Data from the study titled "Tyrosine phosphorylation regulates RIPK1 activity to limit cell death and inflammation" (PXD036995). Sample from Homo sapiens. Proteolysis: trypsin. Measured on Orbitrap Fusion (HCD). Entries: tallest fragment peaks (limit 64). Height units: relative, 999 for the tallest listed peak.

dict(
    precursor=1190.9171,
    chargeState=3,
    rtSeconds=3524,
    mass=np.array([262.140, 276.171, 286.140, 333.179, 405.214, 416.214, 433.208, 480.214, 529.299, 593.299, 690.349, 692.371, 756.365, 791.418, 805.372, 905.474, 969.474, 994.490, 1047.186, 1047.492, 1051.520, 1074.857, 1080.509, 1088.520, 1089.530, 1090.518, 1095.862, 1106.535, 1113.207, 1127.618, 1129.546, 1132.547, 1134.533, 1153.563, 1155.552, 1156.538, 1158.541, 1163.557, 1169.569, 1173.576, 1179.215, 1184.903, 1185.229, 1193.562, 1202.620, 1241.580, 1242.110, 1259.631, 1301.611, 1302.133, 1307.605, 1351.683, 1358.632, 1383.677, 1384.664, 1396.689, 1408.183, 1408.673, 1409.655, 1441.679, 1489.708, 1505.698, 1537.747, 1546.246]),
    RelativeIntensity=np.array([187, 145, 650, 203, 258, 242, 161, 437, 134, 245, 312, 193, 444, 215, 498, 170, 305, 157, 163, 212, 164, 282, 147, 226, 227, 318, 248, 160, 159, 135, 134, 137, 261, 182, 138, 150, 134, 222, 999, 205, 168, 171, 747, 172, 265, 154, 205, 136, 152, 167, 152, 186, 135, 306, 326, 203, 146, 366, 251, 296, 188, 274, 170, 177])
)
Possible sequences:
#1 GIDFKEDGNILGHK[Carbamidomethyl]LEYNYNSHNVYIM[Oxidation]ADK | 0.65
#2 GIDFKEDGNILGH[Carbamidomethyl]KLEYNYNSHNVYIM[Oxidation]ADK | 0.15
#3 GIDFKEDGNILGHKLE[Carbamidomethyl]YNYNSHNVYIM[Oxidation]ADK | 0.05
Organism: Aequorea victoria
Fragment annotation, taking the likeliest candidate:
262.14: y2
333.18: y3
480.21: y4
593.30: y5
756.37: y6
969.47: y8
1106.54: y9
1193.56: y10
1307.61: y11
1156.54: y18++
1241.58: y20++
1383.68: y23++
1505.70: y25++
1095.86: y27+++
286.14: b3
433.21: b4
690.35: b6
805.37: b7
1089.53: b10
1202.62: b11
1259.63: b12
1396.69: b13
791.42: b14++
1132.55: b19++
1301.61: b22++
1358.63: b23++
1408.18: b24++
1489.71: b25++
1546.25: b26++
416.21: y4-CH4SO
529.30: y5-CH4SO
905.47: y8-CH4SO
1088.52: y9-H2O
1537.75: b26-NH3++
405.21: a4
1169.57: p-CH4SO+++
1184.90: p-H2O+++
1185.23: p-NH3+++
276.17: int FK
1408.67: b24++ isotope